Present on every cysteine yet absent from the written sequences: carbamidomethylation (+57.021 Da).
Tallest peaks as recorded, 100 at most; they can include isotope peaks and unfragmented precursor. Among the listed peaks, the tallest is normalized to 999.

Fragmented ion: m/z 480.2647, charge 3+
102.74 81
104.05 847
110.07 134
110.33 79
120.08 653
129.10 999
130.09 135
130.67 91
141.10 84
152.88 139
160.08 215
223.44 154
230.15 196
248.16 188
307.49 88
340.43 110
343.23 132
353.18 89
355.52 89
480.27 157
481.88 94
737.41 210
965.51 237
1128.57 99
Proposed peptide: MTKLPMFDKVTK, high, 90%
PTMs: none
Formula: C65H111N15O17S2
Precursor mass error: -0.1 ppm
Share of listed intensity explained: 68%
Cleavages seen: 3 of 11
Source protein: Putative ferredoxin-dependent sulfite reductase (sir, A0A060HMR1)
Residues: 330-341
Precursor neutral mass: 1437.772 Da
Fragment annotation: 104.05 imm M; 120.08 imm F; 129.10 y1-H2O; 130.09 y1-NH3; 230.15 y2-H2O; 248.16 y2; 480.27 prec+++; 737.41 y6; 965.51 y8

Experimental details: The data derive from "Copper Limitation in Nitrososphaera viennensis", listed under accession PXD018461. Organism: Nitrososphaera viennensis EN76. Enzymatic digestion was performed using trypsin. Note that the instrument was Q Exactive Plus. Note that fragments of known charge are reported as if singly charged.